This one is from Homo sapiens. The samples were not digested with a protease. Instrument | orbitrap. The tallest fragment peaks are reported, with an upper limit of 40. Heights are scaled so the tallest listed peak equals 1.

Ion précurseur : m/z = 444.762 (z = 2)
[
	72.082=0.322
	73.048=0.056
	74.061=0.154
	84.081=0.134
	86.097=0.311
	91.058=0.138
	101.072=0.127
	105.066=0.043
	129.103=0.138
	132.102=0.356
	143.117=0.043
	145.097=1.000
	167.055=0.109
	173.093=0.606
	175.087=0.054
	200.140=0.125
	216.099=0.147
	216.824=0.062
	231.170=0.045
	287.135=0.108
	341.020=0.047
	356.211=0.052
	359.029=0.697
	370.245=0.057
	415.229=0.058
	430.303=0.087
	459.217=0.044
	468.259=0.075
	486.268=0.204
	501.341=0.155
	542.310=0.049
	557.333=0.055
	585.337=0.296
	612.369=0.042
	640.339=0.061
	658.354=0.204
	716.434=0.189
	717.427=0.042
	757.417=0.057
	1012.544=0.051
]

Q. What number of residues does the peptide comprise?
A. It contains 9 residues.

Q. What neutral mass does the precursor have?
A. In daltons, 887.509, from (m/z − 1.00728) × 2.

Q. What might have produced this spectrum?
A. TASQAKAVL (0.99)

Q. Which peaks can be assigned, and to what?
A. 72.08 (imm V) | 74.06 (a1) | 84.08 (imm K-NH3) | 86.10 (imm L/I) | 101.07 (imm Q) | 132.10 (y1) | 145.10 (a2) | 173.09 (b2) | 200.14 (int. AK) | 216.10 (int. SQ) | 231.17 (y2) | 287.14 (int. ASQ) | 370.25 (int. AKAV) | 415.23 (int. SQAK) | 430.30 (y4) | 459.22 (b5) | 501.34 (y5) | 612.37 (y6-NH3) | 640.34 (b7-H2O) | 658.35 (b7) | 716.43 (y7) | 757.42 (b8)

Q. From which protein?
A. Serpin H1 (SERPINH1, P50454), residues 89 to 97.

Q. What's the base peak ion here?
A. Peak at m/z 145.097, assigned a2: the first 2 residues (TA), charge 1+, minus CO.

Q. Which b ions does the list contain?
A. b2, b5, b7 and b8.

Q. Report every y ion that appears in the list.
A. y1, y2, y4, y5 and y7.